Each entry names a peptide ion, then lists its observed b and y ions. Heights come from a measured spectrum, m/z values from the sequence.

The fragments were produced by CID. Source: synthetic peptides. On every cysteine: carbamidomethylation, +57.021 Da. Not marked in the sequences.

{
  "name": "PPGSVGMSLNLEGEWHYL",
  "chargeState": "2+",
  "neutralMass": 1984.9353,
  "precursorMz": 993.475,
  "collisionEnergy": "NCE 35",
  "mass_to_charge": [295.165,339.166,432.224,438.235,495.256,580.772,618.303,626.297,713.329,746.350,747.346,804.367,824.395,826.413,846.396,896.422,927.928,933.410,940.456,944.949,1046.494,1053.540,1160.537,1182.582,1239.604,1273.621,1360.653,1368.646,1491.694,1548.715,1554.726,1647.784,1691.785,1734.816,1791.837,1888.890],
  "RelativeIntensity": [11,8,111,25,12,6,94,73,29,14,17,185,35,44,1000,28,864,100,87,115,49,80,89,230,24,44,109,381,30,91,288,17,14,3,12,1],
  "assignment": ["y2","b4","y3","b5","b6","y9^2+","y4","b7","b8","y12^2+","y5","y6","y14^2+","b9","b16^2+","y16^2+","b17^2+","y7","b10","y17^2+","y8","b11","y9","b12","b13","y10","y11","b14","y12","y13","b15","y14","b16","y15","y16","y17"]
}

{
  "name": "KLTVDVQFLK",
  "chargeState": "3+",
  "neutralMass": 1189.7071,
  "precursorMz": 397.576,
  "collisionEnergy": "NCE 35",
  "mass_to_charge": [147.113,172.121,204.136,221.655,242.186,260.197,268.166,279.168,317.700,328.703,343.234,375.213,392.732,407.265,442.302,466.266,475.271,522.808,535.324,557.329,634.392,656.398,749.419,784.456,848.488,931.525],
  "RelativeIntensity": [176,5,22,9,83,132,244,251,330,421,128,285,3,688,293,183,21,288,1000,745,193,283,73,22,1,34],
  "assignment": ["y1","b3^2+","y3^2+","b4^2+","b2","y2","y4^2+","b5^2+","y5^2+","b6^2+","b3","y6^2+","b7^2+","y3","b4","b8^2+","y8^2+","b9^2+","y4","b5","y5","b6","y6","b7","y7","b8"]
}

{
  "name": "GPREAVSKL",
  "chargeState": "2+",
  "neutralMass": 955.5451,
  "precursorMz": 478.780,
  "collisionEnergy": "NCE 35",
  "mass_to_charge": [155.081,220.616,256.135,260.197,305.669,311.183,347.229,349.185,401.743,413.233,440.225,446.297,450.269,511.262,517.334,610.331,646.377,697.363,802.478,825.458],
  "RelativeIntensity": [1,1,1,101,2,22,156,6,8,370,52,46,9,64,27,1000,13,892,4,77],
  "assignment": ["b2","b4^2+","b5^2+","y2","b6^2+","b3","y3","b7^2+","y7^2+","b8^2+","b4","y4","y8^2+","b5","y5","b6","y6","b7","y7","b8"]
}

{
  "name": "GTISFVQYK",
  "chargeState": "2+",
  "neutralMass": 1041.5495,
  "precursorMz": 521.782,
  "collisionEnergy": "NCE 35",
  "mass_to_charge": [147.113,159.076,269.155,272.160,310.176,342.689,359.193,386.205,438.235,442.747,493.271,506.261,537.303,605.329,684.372,733.388,771.404,884.488,896.451,985.535],
  "RelativeIntensity": [2,19,1,40,166,9,177,2,209,750,13,145,491,114,510,109,1000,213,79,1],
  "assignment": ["y1","b2","y4^2+","b3","y2","y5^2+","b4","y6^2+","y3","y7^2+","y8^2+","b5","y4","b6","y5","b7","y6","y7","b8","y8"]
}

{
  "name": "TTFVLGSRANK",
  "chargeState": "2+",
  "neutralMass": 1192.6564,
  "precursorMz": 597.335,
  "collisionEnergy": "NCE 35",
  "mass_to_charge": [203.103,261.156,288.167,316.677,332.193,350.171,373.219,422.754,449.239,488.294,496.288,524.283,546.812,562.324,575.326,619.345,632.347,706.377,745.432,844.500,862.478,933.515,991.568,1047.558,1092.616],
  "RelativeIntensity": [33,33,24,5,420,177,60,77,203,66,620,9,102,64,235,6,1000,2,814,246,68,68,132,105,2],
  "assignment": ["b2","y2","y5^2+","y6^2+","y3","b3","y7^2+","y8^2+","b4","y4","y9^2+","b10^2+","y10^2+","b5","y5","b6","y6","b7","y7","y8","b8","b9","y9","b10","y10"]
}